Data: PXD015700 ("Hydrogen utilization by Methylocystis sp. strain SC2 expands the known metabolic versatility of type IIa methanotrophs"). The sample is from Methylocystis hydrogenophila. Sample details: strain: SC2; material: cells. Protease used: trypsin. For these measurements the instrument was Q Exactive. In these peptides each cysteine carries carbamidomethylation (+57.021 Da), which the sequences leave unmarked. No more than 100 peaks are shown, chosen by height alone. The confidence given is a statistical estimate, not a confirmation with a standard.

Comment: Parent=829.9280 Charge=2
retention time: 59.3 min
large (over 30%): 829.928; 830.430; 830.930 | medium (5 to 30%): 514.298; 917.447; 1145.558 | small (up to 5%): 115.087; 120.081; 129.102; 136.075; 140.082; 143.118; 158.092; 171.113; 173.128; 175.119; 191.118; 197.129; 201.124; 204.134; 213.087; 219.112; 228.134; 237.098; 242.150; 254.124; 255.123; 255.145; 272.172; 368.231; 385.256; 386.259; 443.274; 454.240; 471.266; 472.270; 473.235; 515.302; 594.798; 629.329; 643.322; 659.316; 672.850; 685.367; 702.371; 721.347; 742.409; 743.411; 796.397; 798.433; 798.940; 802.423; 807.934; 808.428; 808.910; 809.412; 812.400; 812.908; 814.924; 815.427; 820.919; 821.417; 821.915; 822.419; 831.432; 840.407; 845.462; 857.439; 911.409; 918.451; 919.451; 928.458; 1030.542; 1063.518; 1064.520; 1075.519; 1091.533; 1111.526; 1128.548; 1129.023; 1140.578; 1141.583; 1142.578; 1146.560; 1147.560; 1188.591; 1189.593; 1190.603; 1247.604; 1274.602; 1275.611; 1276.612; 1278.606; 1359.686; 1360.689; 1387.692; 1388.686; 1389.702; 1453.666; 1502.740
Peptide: SLNRPYADIDELPR (prob. 99%)
Precursor mass error: -0.6 ppm | Bonds covered: 11 of 13 | Neutral mass: 1657.841 Da
Annotated peaks:
136.075 imm Y
158.092 y1-NH3
173.128 a2
175.119 y1
201.124 b2
228.134 LN internal
255.145 y2-NH3
272.172 y2
368.231 y3-NH3
385.256 y3
386.259 y3 isotope
443.274 a4
454.240 b4-NH3
471.266 b4
472.270 b4 isotope
514.298 y4
515.302 y4 isotope
594.798 y10²⁺
629.329 y5
672.850 y11²⁺
742.409 y6
743.411 y6 isotope
802.423 b7
820.919 prec-H2O²⁺
821.417 prec-NH3²⁺
821.915 prec-NH3²⁺ isotope
822.419 prec-NH3²⁺ 2nd isotope
829.928 prec²⁺
830.430 prec²⁺ isotope
830.930 prec²⁺ 2nd isotope
831.432 prec²⁺ 3rd isotope
840.407 y7-NH3
857.439 y7
917.447 b8
918.451 b8 isotope
919.451 b8 2nd isotope
1091.533 y9
1145.558 b10
1146.560 b10 isotope
1147.560 b10 2nd isotope
1188.591 y10
1189.593 y10 isotope
1190.603 y10 2nd isotope
1274.602 b11
1275.611 b11 isotope
1276.612 b11 2nd isotope
1359.686 a12
1360.689 a12 isotope
1387.692 b12
1388.686 b12 isotope